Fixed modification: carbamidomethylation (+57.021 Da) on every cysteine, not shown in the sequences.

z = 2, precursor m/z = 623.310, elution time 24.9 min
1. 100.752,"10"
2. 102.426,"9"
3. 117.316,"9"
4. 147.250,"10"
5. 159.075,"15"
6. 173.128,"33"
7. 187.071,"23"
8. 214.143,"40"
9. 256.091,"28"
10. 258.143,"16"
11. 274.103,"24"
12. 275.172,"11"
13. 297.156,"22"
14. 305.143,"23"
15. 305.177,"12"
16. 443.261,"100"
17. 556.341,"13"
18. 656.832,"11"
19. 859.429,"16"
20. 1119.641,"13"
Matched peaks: 275.172 y2+ +QK | 443.261 y4+ +PA | 556.341 y5+ +I | 859.429 y8+ +DGM | 187.071 b2+ +GE | 274.103 b3+ +S | 258.143 y2-NH3+ | 256.091 b3-H2O+ | 159.075 a2+ | 297.156 internal-PAQ
Possible identities:
1) GESIDGMIPAQK, probability 0.99
Formula: C52H88N14O19S; Calculated mass: 1244.6071 Da; Intensity explained: 61%; Cleavages seen: 6 of 11; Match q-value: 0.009; Residues the ladder does not order: G1-E2, D5-M7, P9-A10, Q11-K12

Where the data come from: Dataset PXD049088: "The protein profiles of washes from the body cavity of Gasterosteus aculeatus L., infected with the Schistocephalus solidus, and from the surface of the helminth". Species in the dataset: Gasterosteus aculeatus and Schistocephalus solidus. The sample: setting: wild-caught, freshwater lake. The protein sample was treated with trypsin for digestion. The spectra were recorded on Q Exactive HF-X.